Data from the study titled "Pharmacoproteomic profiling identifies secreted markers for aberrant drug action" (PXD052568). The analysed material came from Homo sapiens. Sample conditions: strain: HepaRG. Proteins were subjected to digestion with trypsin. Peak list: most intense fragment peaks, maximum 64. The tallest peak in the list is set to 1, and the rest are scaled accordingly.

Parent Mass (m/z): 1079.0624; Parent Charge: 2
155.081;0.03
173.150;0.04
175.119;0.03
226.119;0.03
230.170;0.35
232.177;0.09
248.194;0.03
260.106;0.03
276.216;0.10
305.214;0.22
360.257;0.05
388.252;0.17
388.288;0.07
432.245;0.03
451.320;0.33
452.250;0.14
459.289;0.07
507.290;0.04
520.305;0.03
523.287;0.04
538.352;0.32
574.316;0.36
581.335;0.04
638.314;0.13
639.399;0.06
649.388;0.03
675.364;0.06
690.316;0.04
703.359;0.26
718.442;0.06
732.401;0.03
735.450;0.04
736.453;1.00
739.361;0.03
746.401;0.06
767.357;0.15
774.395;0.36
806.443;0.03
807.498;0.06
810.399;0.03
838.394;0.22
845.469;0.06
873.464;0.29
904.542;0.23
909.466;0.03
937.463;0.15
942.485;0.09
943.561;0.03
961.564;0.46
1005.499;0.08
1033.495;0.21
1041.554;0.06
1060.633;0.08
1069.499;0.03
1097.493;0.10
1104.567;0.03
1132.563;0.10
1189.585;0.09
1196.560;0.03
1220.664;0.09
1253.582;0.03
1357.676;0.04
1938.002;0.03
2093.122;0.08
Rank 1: (tmtpro)-M(ox)ADEAVC(cam)VGPAPTSK(tmtpro) (prob. 99%)
Matched intensity: 77% | Protein: Propionyl-CoA carboxylase alpha chain, mitochondrial (PCCA, P05165) | Location: 105-119 | Species: Homo sapiens
Peaks accounted for:
155.081 → int. GP
226.119 → int. GPA
260.106 → int. VC(cam)
305.214 → tag ion
451.320 → y1
452.250 → b1
459.289 → b2-CH4SO
523.287 → b2
538.352 → y2
574.316 → b3-CH4SO
638.314 → b3
639.399 → y3
703.359 → b4-CH4SO
718.442 → y4-H2O
736.453 → y4
739.361 → a4
767.357 → b4
774.395 → b5-CH4SO
807.498 → y5
810.399 → a5
838.394 → b5
873.464 → b6-CH4SO
904.542 → y6
909.466 → a6
937.463 → b6
943.561 → y7-H2O
961.564 → y7
1033.495 → b7-CH4SO
1060.633 → y8
1069.499 → a7
1097.493 → b7
1132.563 → b8-CH4SO
1189.585 → b9-CH4SO
1196.560 → b8
1220.664 → y9
1253.582 → b9
1357.676 → b11-CH4SO